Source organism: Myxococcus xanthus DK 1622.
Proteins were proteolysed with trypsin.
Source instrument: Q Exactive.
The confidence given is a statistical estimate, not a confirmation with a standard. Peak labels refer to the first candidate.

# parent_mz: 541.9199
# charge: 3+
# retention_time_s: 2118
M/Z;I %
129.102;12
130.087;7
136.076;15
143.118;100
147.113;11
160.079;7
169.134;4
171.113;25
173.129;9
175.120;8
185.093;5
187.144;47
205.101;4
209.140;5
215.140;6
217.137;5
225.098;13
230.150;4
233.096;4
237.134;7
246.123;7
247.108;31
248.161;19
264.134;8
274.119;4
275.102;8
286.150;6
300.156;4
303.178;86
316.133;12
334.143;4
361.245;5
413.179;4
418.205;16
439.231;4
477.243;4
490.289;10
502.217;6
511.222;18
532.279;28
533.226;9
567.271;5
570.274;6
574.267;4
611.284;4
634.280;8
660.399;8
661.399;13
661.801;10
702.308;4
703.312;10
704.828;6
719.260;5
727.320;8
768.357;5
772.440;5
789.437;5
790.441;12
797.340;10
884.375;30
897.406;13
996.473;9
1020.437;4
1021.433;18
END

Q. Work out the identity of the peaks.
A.
| m/z | ion |
|---|---|
| 175.120 | y1 |
| 303.178 | y2 |
| 418.205 | y3 |
| 533.226 | y4 |
| 634.280 | y5 |
| 797.340 | y6 |
| 884.375 | y7 |
| 1021.433 | y8 |
| 511.222 | y8++ |
| 611.284 | y10++ |
| 661.801 | y11++ |
| 727.320 | y12++ |
| 171.113 | b2 |
| 286.150 | y2-NH3 |
| 502.217 | y8-H2O++ |
| 143.118 | a2 |
| 205.101 | internal-MT-CO |
| 209.140 | internal-VH-CO |
| 225.098 | internal-HS |
| 233.096 | internal-MT |
| 237.134 | internal-VH |
| 316.133 | internal-MTT-H2O |
| 334.143 | internal-MTT |
| 439.231 | internal-TTVH |
| 136.076 | imm Y |

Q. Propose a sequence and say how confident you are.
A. GLMTTVHSYTN[Deamidated]DQR
How sure: firm
Could also be: none close

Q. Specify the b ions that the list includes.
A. b2.

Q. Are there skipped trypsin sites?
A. There are none.

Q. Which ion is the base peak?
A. The annotation at m/z 143.118 is a2, which stands for the first 2 residues (GL), charge 1+, minus CO.